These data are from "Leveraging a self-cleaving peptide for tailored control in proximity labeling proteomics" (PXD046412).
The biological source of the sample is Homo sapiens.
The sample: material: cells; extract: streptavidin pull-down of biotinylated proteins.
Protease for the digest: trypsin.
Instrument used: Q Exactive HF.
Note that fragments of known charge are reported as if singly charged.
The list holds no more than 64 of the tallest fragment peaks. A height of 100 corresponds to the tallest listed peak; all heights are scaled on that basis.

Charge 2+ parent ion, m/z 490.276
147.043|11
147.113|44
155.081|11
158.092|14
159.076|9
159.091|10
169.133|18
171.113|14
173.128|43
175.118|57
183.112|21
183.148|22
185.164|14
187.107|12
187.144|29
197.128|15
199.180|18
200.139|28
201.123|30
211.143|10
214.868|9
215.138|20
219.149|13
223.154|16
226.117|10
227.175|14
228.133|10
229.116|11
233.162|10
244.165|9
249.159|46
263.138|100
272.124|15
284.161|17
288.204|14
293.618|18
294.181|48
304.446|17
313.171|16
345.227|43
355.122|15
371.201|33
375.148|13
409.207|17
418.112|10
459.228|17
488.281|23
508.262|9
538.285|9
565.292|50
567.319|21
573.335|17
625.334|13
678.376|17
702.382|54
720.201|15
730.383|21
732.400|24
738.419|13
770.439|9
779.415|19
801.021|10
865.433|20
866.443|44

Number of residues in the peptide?
The peptide has 9 residues.

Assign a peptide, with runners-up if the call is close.
ISTIGVDFK (prob. 99%)

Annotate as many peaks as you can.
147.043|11 ?
147.113|44 y1
155.081|11 ?
158.092|14 ?
159.076|9 ?
159.091|10 ?
169.133|18 ?
171.113|14 ?
173.128|43 a2
175.118|57 ?
183.112|21 b2-18
183.148|22 ?
185.164|14 ?
187.107|12 ?
187.144|29 ?
197.128|15 ?
199.180|18 ?
200.139|28 ?
201.123|30 b2
211.143|10 ?
214.868|9 ?
215.138|20 ?
219.149|13 ?
223.154|16 ?
226.117|10 ?
227.175|14 ?
228.133|10 ?
229.116|11 ?
233.162|10 ?
244.165|9 ?
249.159|46 ?
263.138|100 ?
272.124|15 int. GVD
284.161|17 b3-18
288.204|14 ?
293.618|18 ?
294.181|48 y2
304.446|17 ?
313.171|16 ?
345.227|43 ?
355.122|15 ?
371.201|33 ?
375.148|13 ?
409.207|17 y3
418.112|10 ?
459.228|17 ?
488.281|23 ?
508.262|9 ?
538.285|9 ?
565.292|50 y5
567.319|21 ?
573.335|17 ?
625.334|13 ?
678.376|17 y6
702.382|54 ?
720.201|15 ?
730.383|21 ?
732.400|24 ?
738.419|13 ?
770.439|9 ?
779.415|19 y7
801.021|10 ?
865.433|20 ?
866.443|44 ?